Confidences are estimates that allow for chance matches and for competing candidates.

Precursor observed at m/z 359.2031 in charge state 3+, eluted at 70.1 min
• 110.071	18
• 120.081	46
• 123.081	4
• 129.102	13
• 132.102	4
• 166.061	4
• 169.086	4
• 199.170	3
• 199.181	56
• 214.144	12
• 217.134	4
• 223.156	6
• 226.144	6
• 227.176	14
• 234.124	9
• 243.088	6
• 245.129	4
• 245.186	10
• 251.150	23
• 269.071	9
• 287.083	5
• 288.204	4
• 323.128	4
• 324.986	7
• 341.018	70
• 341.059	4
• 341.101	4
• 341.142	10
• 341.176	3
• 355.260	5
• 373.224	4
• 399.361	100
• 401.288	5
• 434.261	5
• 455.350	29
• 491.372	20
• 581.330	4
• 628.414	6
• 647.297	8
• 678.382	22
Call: FLHPFKSSL
Confidence in the match: 99%
Modified residues: none
Chemical formula: C53H78N12O12
Monoisotopic mass: 1074.5862 Da
Error: +1.2 ppm
Bonds covered: 4 of 8
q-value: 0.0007
Protein match: Transmembrane protein 245 (TMEM245, Q9H330)
Position in protein: 93-101
Protein's organism: Homo sapiens
Observed mass: 1074.587 Da
Peak identities:
  132.10 y1
  434.26 y4
  581.33 y5
  678.38 y6
  110.07 imm. H
  120.08 imm. F

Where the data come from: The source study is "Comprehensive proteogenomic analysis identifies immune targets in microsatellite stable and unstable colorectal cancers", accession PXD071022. This sample is of Homo sapiens origin. Recorded for this sample: material: primary tumor tissue (colon); clinical group: colorectal adenocarcinoma; extract: HLA class I peptides (W6/32 immunoprecipitation). The spectra come from peptides that were not subjected to protease digestion. Acquisition instrument: Orbitrap Ascend.